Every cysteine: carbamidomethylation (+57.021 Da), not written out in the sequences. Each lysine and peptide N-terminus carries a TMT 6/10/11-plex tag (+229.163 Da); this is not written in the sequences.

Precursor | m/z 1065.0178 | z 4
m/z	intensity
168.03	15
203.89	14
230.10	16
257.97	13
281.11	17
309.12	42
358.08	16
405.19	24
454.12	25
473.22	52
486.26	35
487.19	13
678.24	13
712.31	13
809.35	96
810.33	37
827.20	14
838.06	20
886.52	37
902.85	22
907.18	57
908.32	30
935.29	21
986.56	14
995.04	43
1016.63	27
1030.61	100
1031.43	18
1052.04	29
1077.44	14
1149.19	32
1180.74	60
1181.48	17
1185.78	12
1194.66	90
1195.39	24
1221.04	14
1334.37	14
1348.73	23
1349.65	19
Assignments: nothing assigned
Matches: unknown
Precursor neutral mass: 4256.042 Da

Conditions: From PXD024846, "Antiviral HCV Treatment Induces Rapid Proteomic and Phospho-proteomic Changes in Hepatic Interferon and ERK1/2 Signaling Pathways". The material is from Homo sapiens. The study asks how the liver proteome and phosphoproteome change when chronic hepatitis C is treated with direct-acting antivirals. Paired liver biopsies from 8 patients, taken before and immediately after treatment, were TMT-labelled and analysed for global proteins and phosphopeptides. Conditions of this sample: material: liver biopsy; clinical group: chronic hepatitis C virus infection; treatment: before and after direct-acting antiviral therapy mixed in TMT plex. What were the spectra measured on? Orbitrap Fusion. Fragment masses are of low resolution, good to about 0.5 m/z.